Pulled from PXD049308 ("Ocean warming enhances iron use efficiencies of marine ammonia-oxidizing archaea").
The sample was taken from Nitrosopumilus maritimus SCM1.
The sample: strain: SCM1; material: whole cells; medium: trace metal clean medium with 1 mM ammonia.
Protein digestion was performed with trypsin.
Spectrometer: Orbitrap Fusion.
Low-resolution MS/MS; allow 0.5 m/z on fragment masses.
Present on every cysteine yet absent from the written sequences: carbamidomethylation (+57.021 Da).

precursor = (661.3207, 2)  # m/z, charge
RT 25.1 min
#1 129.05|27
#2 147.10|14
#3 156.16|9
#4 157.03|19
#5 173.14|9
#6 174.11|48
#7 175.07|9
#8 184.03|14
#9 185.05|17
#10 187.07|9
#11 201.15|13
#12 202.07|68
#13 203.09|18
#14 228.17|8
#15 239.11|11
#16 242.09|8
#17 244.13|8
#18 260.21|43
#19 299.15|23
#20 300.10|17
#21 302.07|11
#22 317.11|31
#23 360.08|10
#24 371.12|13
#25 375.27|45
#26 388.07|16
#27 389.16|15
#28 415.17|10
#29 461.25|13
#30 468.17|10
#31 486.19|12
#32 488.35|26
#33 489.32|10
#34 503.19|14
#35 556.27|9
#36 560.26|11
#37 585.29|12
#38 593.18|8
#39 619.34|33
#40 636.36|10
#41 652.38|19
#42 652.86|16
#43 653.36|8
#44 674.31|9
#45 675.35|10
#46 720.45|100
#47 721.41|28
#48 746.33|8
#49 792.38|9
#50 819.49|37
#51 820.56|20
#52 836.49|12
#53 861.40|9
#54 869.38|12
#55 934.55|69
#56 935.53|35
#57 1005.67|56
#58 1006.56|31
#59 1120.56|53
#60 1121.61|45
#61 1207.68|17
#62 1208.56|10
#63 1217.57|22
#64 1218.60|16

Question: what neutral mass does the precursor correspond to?
Computed: 1320.627 Da. Method: (m/z − 1.00728) × 2.

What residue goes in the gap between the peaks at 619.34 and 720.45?
Spacing 101.11 -> threonine (T), residue mass 101.05.

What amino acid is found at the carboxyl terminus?
Residue: lysine (K).

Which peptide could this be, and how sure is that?
1. NSDADVTMIDLK (almost certain, 99%)

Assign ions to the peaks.
147.10 y1 | 260.21 y2 | 375.27 y3 | 488.35 y4 | 619.34 y5 | 720.45 y6 | 819.49 y7 | 934.55 y8 | 1005.67 y9 | 1120.56 y10 | 1207.68 y11 | 202.07 b2 | 317.11 b3 | 388.07 b4 | 503.19 b5 | 129.05 y1-H2O | 242.09 y2-H2O | 184.03 b2-H2O | 185.05 b2-NH3 | 299.15 b3-H2O | 371.12 b4-NH3 | 486.19 b5-NH3 | 585.29 b6-NH3 | 174.11 a2 | 360.08 a4 | 675.35 a7 | 652.38 precursor-H2O++ | 489.32 y4 isotope | 721.41 y6 isotope | 820.56 y7 isotope | 935.53 y8 isotope | 1006.56 y9 isotope | 1121.61 y10 isotope | 1208.56 y11 isotope

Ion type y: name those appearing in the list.
y1, y2, y3, y4, y5, y6, y7, y8, y9, y10 and y11.

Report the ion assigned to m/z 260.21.
The m/z 260.21 peak is y2, meaning the last 2 residues (LK), charge 1+.

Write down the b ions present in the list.
b2, b3, b4 and b5.